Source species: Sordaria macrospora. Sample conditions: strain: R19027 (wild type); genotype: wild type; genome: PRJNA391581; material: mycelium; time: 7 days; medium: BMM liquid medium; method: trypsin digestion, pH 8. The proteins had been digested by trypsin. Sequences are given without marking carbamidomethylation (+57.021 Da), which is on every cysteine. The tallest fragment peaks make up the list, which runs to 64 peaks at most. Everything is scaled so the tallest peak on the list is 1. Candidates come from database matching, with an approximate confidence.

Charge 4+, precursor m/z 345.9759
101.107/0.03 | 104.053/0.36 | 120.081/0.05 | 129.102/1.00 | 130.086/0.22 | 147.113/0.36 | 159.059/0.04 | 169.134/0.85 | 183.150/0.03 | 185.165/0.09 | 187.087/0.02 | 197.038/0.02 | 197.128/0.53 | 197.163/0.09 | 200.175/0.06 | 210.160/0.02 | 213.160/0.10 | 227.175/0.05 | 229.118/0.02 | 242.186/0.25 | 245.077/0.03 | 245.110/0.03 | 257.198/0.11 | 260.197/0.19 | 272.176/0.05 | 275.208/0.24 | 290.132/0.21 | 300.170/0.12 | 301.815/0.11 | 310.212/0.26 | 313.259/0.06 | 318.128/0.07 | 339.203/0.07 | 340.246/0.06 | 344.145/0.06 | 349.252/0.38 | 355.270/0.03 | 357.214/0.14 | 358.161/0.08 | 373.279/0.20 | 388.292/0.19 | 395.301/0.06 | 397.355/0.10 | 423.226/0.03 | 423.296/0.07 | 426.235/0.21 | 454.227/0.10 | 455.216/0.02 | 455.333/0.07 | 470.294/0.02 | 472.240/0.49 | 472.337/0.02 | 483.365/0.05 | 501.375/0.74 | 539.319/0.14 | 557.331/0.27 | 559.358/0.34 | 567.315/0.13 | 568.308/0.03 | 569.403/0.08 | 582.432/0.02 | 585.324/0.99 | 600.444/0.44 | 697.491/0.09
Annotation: y1 +K = 147.113, y2 +K = 275.208, y3 +L = 388.292, y4 +I = 501.375, y5 +V = 600.444, y6 +P = 697.491, y6++ = 349.252, y8++ +LV = 455.333, b3 +KVE = 357.214, b4 +D = 472.240, b5 +L = 585.324, y1-H2O = 129.102, y1-NH3 = 130.086, y2-H2O = 257.198, y4-H2O = 483.365, b2-H2O = 210.160, b3-H2O = 339.203, b4-H2O = 454.227, b4-NH3 = 455.216, b5-H2O = 567.315, a1 = 101.107, a2 = 200.175, a5 = 557.331, internal VP-CO = 169.134, internal LV-CO = 185.165, internal VP = 197.128, internal LV = 213.160, internal IL = 227.175, internal VE = 229.118, internal LK = 242.186, internal ED = 245.077, internal LVP = 310.212, internal VED = 344.145, internal ILK = 355.270, internal EDL = 358.161, internal PVIL = 423.296
Sequence: KVEDLVPVILKK
ID confidence: 99%
Calculated mass: 1379.8752 Da
Intensity explained: 76%
Bonds covered: 9 of 11
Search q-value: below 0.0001
Protein match: ubiquitinyl hydrolase 1 (SMACR_02643, A0A8S9A397)
Residues: 757-768
Organism: Sordaria macrospora
Observed mass: 1379.874 Da
Residues the ladder does not order: K1-E3